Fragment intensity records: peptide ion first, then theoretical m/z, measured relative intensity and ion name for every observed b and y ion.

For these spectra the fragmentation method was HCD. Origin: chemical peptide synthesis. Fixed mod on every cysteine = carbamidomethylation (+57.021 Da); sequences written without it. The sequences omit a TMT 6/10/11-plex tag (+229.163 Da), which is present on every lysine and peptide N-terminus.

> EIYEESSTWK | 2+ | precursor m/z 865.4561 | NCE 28
359.213	100	b1
376.276	92	y1
472.297	69	b2
562.355	43	y2
635.360	37	b3
663.403	20	y3
750.435	25	y4
764.403	48	b4
837.467	55	y5
893.445	46	b5
966.509	39	y6
980.477	16	b6
1067.509	16	b7
1095.552	25	y7
1258.615	50	y8
1371.699	27	y9

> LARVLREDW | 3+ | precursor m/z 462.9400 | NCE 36
205.097	37	y1
285.700	100	b3++
320.124	16	y2
335.234	21	b4++
343.254	84	b1
391.776	58	b5++
414.291	74	b2
469.827	11	b6++
534.348	16	b7++
591.861	21	b8++
605.268	26	y4
718.352	53	y5
782.545	11	b5
817.420	37	y6

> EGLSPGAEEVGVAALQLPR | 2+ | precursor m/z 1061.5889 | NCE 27
175.119	5	y1
272.172	20	y2
359.213	23	b1
385.256	7	y3
416.234	8	b2
513.314	7	y4
529.318	46	b3
616.350	100	b4
626.398	5	y5
697.436	6	y6
753.917	6	y15++
768.473	12	y7
770.425	6	b6
797.433	3	y16++
841.462	7	b7
867.541	3	y8
924.562	18	y9
970.504	13	b8
1023.631	13	y10
1099.547	15	b9
1152.674	10	y11
1198.615	7	b10
1281.716	4	y12
1352.753	3	y13
1354.705	6	b12
1425.742	4	b13
1506.828	39	y15
1593.859	12	y16
1763.965	4	y18

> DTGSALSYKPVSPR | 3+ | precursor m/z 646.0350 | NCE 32
175.119	13	y1
272.172	11	y2
345.197	18	b1
359.204	7	y3
446.245	5	b2
456.795	7	y6++
458.272	1	y4
503.266	3	b3
538.327	13	y7++
555.325	39	y5
581.843	14	y8++
590.298	7	b4
638.385	8	y9++
661.335	23	b5
673.903	4	y10++
691.390	100	b9++
717.419	3	y11++
739.916	3	b10++
745.930	12	y12++
774.419	10	b6
789.451	19	b11++
796.454	33	y13++
832.967	24	b12++
861.452	7	b7
881.493	13	b13++
912.583	5	y6
1024.515	2	b8
1075.646	4	y7
1162.678	6	y8
1275.762	1	y9

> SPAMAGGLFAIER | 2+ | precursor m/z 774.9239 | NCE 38
175.119	62	y1
304.162	7	y2
317.202	100	b1
417.246	7	y3
485.292	26	b3
488.283	6	y4
616.333	23	b4
616.826	4	y12++
635.351	11	y5
687.370	14	b5
744.391	8	b6
801.413	48	b7
805.457	6	y7
862.478	21	y8
914.497	33	b8
933.515	29	y9
1061.565	14	b9
1064.556	20	y10
1132.602	17	b10
1135.593	12	y11
1232.646	90	y12
1374.729	12	b12

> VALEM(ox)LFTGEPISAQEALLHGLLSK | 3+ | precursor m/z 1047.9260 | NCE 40
329.239	22	b1
376.276	23	y1
400.276	29	b2
442.282	18	y6++
463.308	42	y2
513.360	29	b3
576.392	36	y3
590.884	2	y9++
642.402	45	b4
655.406	1	y10++
689.476	23	y4
746.497	100	y5
754.954	1	y12++
789.438	33	b5
798.470	2	y13++
883.556	68	y6
902.522	29	b6
903.538	13	y15++
996.640	26	y7
1049.590	19	b7
1109.724	12	y8
1150.638	10	b8
1180.761	10	y9
1207.659	5	b9
1309.804	8	y10
1336.702	38	b10
1433.755	1	b11
1437.863	3	y11
1508.900	4	y12
1546.839	4	b12
1595.932	5	y13
1806.069	4	y15
1992.133	1	y17

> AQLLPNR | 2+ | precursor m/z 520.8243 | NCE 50
175.119	47	y1
289.162	3	y2
301.207	38	b1
386.215	19	y3
429.266	100	b2
499.299	5	y4
542.350	34	b3
612.383	3	y5
655.434	5	b4
740.441	2	y6

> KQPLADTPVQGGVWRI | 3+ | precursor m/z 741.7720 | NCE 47
288.203	8	y2
294.218	47	b1++
358.247	100	b2++
406.773	24	b3++
463.315	41	b4++
474.282	9	y3
498.834	20	b5++
506.290	2	y9++
556.347	99	b6++
587.428	47	b1
606.871	19	b7++
630.372	4	y5
655.398	6	b8++
687.394	17	y6
704.932	4	b9++
715.487	26	b2
812.539	4	b3
815.452	16	y7
914.521	8	y8
925.624	5	b4
996.661	3	b5
1011.573	23	y9
1111.688	12	b6
1112.621	18	y10
1227.648	3	y11
1298.685	4	y12
1508.822	3	y14

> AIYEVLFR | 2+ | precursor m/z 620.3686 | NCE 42
175.119	76	y1
301.207	49	b1
322.187	10	y2
414.291	42	b2
435.271	9	y3
534.340	27	y4
577.355	31	b3
663.382	6	y5
706.397	100	b4
805.466	41	b5
826.446	13	y6
918.550	10	b6
939.530	11	y7

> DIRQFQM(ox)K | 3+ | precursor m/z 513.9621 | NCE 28
307.695	19	b3++
326.189	4	y3++
345.197	100	b1
371.724	7	b4++
376.276	23	y1
399.723	4	y4++
445.258	6	b5++
458.281	8	b2
509.288	69	b6++
523.311	19	y2
582.805	5	b7++
598.345	61	y7++
614.382	3	b3
651.370	7	y3

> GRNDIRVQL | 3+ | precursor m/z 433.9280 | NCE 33
132.102	14	y1
222.150	12	b2++
260.160	2	y2
279.172	8	b3++
287.192	2	b1
336.685	100	b4++
393.227	12	b5++
443.293	1	b2
471.278	3	b6++
515.330	17	y4
520.812	22	b7++
584.841	2	b8++
628.414	44	y5
743.441	4	y6
857.484	4	y7

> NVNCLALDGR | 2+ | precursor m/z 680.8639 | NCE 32
175.119	7	y1
232.140	100	y2
344.213	15	b1
347.167	4	y3
443.282	10	b2
460.251	2	y4
531.289	3	y5
557.324	7	b3
644.373	2	y6
717.355	12	b4
804.403	3	y7
830.439	10	b5
901.476	18	b6
918.446	8	y8
1014.560	6	b7
1017.515	6	y9
1129.587	39	b8
1186.609	4	b9

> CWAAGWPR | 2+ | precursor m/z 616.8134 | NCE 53
175.119	59	y1
272.172	34	y2
390.201	100	b1
458.251	2	y3
515.273	4	y4
576.280	42	b2
586.310	3	y5
647.317	45	b3
657.347	3	y6
718.354	16	b4
775.376	8	b5

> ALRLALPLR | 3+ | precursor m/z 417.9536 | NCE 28
175.119	65	y1
193.132	7	y3++
249.674	2	y4++
285.700	45	b3++
301.207	4	b1
342.242	3	b4++
377.760	10	b5++
385.256	48	y3
414.291	8	b2
434.303	85	b6++
476.327	4	y8++
482.829	39	b7++
498.340	16	y4
539.371	100	b8++
569.377	16	y5
570.393	5	b3
682.461	14	y6
683.477	7	b4